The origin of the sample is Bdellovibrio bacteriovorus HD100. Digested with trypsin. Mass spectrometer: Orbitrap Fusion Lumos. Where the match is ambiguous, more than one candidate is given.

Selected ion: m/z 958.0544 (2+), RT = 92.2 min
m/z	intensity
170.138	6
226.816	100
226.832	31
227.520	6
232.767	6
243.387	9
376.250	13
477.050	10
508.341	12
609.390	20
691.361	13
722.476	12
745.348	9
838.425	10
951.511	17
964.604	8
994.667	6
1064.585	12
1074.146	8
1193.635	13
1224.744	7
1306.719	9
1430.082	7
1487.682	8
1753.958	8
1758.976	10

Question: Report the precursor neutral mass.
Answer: 1914.094 Da, found by subtracting 1.00728 from the m/z and multiplying the difference by 2.

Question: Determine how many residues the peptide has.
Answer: Its length is 12 residues.

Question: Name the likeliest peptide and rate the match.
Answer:
- [TMTpro]-AAEDFLLELTGK[TMTpro] - 99%

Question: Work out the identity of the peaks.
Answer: 508.34 (y(2)), 609.39 (y(3)), 722.48 (y(4)), 964.60 (y(6)), 1224.74 (y(8)), 376.25 (b(1)), 691.36 (b(4)), 838.43 (b(5)), 951.51 (b(6)), 1064.59 (b(7)), 1193.64 (b(8)), 1306.72 (b(9))

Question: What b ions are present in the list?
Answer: b1, b4, b5, b6, b7, b8 and b9.

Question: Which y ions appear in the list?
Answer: y2, y3, y4, y6 and y8.

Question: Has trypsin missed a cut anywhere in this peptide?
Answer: No, none.

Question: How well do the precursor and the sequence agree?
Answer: We calculate m/z 958.0552, so the error is -0.9 ppm.